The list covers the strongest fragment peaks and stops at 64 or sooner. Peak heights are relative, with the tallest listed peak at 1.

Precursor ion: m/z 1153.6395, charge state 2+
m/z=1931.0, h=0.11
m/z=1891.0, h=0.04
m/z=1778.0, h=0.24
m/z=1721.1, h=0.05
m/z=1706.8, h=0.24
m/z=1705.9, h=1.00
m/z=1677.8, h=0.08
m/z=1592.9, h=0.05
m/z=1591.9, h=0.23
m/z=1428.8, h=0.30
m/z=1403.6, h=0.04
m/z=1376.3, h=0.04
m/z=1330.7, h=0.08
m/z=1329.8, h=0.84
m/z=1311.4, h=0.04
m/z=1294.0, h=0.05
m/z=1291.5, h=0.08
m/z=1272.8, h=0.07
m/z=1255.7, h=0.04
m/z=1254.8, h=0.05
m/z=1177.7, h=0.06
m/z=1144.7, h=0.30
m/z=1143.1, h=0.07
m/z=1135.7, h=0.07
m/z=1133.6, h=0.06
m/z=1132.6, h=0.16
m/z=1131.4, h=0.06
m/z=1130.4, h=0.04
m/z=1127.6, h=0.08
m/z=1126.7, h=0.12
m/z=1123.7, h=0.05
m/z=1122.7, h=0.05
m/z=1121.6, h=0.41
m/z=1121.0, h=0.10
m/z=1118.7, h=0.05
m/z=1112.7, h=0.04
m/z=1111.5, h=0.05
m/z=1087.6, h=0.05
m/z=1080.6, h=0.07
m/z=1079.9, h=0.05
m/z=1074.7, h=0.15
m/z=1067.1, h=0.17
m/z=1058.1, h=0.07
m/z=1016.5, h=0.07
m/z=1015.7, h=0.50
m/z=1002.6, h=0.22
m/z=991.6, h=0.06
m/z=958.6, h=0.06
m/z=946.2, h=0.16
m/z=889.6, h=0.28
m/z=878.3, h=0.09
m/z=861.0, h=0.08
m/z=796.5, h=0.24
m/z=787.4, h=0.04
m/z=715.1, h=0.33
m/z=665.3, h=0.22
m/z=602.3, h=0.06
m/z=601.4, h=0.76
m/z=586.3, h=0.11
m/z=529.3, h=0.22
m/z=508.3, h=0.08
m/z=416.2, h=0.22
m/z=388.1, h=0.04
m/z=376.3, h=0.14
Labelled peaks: [(376.3, "y1 +K[TMT6plex]"), (601.4, "y3 +PQ"), (958.6, "y4 +K[TMT6plex]"), (1015.7, "y5 +G"), (1144.7, "y6 +E"), (1272.8, "y7 +Q"), (1329.8, "y8 +G"), (665.3, "y8++"), (1428.8, "y9 +V"), (715.1, "y9++"), (1591.9, "y10 +Y"), (796.5, "y10++"), (1721.1, "y11 +E"), (861.0, "y11++"), (1778.0, "y12 +G"), (889.6, "y12++"), (1891.0, "y13 +L"), (946.2, "y13++"), (1002.6, "y14++ +L"), (1067.1, "y15++ +E"), (416.2, "b3 +[Acetyl]-MEL"), (529.3, "b4 +L"), (586.3, "b5 +G"), (878.3, "b7 +EY"), (1291.5, "b11"), (1705.9, "b13 +GK[TMT6plex]"), (1931.0, "b15 +PQ"), (1126.7, "y6-H2O"), (1254.8, "y7-H2O"), (1058.1, "y15-H2O++"), (388.1, "a3"), (1677.8, "a13"), (602.3, "y3 M+1"), (1127.6, "y6-H2O M+1"), (1330.7, "y8 M+1"), (1592.9, "y10 M+1"), (1706.8, "b13 M+1")]
Sequence: [Acetyl]-MELLGEYVGQEGK[TMT6plex]PQK[TMT6plex]
ID confidence: 0.99
PTMs: acetylation on the N-terminus, a TMT 6/10/11-plex tag on K13 and a TMT 6/10/11-plex tag on K16; Calculated mass: 2305.2394 Da; Error: +10.9 ppm; Intensity explained: 79%; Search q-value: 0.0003; Species: Homo sapiens; Precursor neutral mass: 2305.264 Da

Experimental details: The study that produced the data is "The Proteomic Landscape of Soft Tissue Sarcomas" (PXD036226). The biological source of the sample is Homo sapiens. FFPE deparaffinisation, heat lysis, FASP trypsin digestion, TMT 11-plex labelling with pooled reference (131C), high-pH reversed-phase fractionation into 10 fractions, nanoLC on C18 50 cm, Orbitrap Fusion Lumos SPS-MS3. Sample conditions: material: formalin-fixed paraffin-embedded tumour tissue; clinical group: soft tissue sarcoma; mixed: 10 sarcoma patient samples plus pooled reference; fraction: high-pH fraction 04. Protease used: trypsin. The measurements used Orbitrap Fusion Lumos as the mass spectrometer and CID for fragmentation. The fragment scans are low resolution (about ±0.5 m/z).